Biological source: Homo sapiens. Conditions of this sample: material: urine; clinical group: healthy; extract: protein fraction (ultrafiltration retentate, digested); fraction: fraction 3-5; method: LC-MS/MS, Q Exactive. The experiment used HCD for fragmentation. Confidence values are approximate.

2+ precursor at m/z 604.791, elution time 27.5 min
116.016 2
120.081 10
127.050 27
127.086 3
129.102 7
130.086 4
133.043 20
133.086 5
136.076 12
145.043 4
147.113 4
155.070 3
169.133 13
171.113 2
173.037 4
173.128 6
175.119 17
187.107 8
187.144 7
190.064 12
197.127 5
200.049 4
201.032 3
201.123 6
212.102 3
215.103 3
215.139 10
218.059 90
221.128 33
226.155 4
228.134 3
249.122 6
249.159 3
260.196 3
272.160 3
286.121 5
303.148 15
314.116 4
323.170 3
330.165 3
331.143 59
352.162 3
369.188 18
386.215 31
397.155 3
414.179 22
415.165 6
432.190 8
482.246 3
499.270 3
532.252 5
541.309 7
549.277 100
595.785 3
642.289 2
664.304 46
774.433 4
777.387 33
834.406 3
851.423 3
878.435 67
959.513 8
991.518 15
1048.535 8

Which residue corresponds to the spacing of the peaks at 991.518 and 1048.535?
The gap comes to 57.017. The residue that fits is glycine (G), residue mass 57.021.

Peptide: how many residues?
The peptide is 10 residues long.

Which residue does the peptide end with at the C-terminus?
R, arginine.

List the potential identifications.
C(cam)GLTIDYPNR (confidence 99%)

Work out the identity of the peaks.
175.119: y1 | 386.215: y3 | 549.277: y4 | 664.304: y5 | 777.387: y6 | 878.435: y7 | 991.518: y8 | 1048.535: y9 | 218.059: b2 | 331.143: b3 | 432.190: b4 | 369.188: y3-NH3 | 532.252: y4-NH3 | 200.049: b2-H2O | 414.179: b4-H2O | 642.289: b6-H2O | 133.043: a1 | 190.064: a2 | 303.148: a3 | 595.785: prec-H2O++ | 171.113: internal-GL | 187.144: internal-LT-CO | 197.127: internal-LT-H2O | 212.102: internal-PN | 215.139: internal-LT | 272.160: internal-GLT | 330.165: internal-TID | 136.076: imm Y

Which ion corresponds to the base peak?
At m/z 549.277 the ion is y4, which denotes the last 4 residues (YPNR), charge 1+.

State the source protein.
Low-density lipoprotein receptor-related protein 2 (LRP2, P98164), residues 1601 to 1610.

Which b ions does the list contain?
b2, b3 and b4.